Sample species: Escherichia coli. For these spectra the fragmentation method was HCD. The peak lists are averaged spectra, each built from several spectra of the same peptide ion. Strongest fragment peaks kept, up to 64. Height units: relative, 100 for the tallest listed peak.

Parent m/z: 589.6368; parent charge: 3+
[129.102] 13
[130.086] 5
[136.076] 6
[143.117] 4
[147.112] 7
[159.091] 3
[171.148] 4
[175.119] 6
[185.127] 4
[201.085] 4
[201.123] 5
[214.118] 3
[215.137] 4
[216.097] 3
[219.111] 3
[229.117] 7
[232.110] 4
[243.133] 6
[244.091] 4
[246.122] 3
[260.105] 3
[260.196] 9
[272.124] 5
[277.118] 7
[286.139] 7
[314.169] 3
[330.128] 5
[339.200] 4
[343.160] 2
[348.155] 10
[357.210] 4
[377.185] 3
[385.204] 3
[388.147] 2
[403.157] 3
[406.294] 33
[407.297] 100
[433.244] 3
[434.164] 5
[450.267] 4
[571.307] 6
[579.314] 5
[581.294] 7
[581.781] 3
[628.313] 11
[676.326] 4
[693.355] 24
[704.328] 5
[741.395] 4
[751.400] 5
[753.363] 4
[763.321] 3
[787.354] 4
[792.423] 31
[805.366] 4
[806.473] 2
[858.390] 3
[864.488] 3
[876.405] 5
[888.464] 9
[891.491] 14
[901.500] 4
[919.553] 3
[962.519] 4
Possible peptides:
- IDGVFGDTAVVNEW[Trp->Kynurenin]LK | 99%
Mods: oxidation to kynurenine on W14
Formula: C80H123N19O26
Theoretical neutral mass: 1765.8887 Da
Intensity explained: 40%
Bonds covered: 12 of 15
Source protein: ABC transporter arginine-binding protein 1 (artJ, P30860)
Order not shown by the fragments: I1-D2, F5-D7
Peak annotations: y1 = 147.112, y2 = 260.196, y3 = 450.267, y4 = 579.314, y5 = 693.355, y6 = 792.423, y7 = 891.491, y8 = 962.519, b2 = 229.117, b3 = 286.139, b4 = 385.204, b7 = 704.328, b8 = 805.366, b9 = 876.405, y1-H2O = 129.102, y1-NH3 = 130.086, y3-NH3 = 433.244, y5-NH3 = 676.326, y10-NH3++ = 581.294, b8-H2O = 787.354, b9-H2O = 858.390, a2 = 201.123, a4 = 357.210, int DGV = 272.124, int VNE = 343.160, int NEW[Trp->Kynurenin] = 434.164, W immonium = 159.091